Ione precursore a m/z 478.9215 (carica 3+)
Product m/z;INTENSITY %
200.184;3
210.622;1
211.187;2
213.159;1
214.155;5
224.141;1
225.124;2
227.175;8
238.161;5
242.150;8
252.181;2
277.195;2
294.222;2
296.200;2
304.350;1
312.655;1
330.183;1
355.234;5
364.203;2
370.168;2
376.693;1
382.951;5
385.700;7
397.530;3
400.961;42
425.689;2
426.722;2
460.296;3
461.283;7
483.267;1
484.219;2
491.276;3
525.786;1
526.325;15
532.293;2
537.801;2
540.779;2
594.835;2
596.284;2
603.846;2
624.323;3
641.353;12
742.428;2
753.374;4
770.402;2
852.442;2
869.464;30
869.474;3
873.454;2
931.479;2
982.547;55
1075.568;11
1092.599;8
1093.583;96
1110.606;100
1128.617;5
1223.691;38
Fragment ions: 238.161 y2 +GR(+6.02) | 312.655 y5++ +R(+6.02)GS(+79.97) | 370.168 y6++ +D | 484.219 y8++ +VE | 227.175 b2 +LL | 355.234 b3 +Q | 364.203 y4-H3PO4 | 526.325 y5-H3PO4 | 641.353 y6-H3PO4 | 770.402 y7-H3PO4 | 385.700 y7-H3PO4++ | 425.689 y7-H2O++ | 869.464 y8-H3PO4 | 982.547 y9-H3PO4 | 1110.606 y10-H3PO4 | 596.284 y10-NH3++ | 1223.691 y11-H3PO4 | 213.159 internal-LV | 214.155 internal-LQ-CO | 242.150 internal-LQ
Rank 1: LLQLVEDR(+6.02)GS(+79.97)GR(+6.02) - confident
Modified residues: a heavy SILAC label on R8, phosphorylation on S10 and a heavy SILAC label on R12
Theoretical neutral mass: 1433.7431 Da
Error: -0.3 ppm
Explained intensity: 56%
Bonds covered: 6 of 11
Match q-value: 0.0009

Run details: In terms of species, the sample is from Homo sapiens. Peptides were generated by digestion with trypsin. Mass spectrometer: Q Exactive HF-X. The software merged each recognised isotope cluster into one peak at charge 1.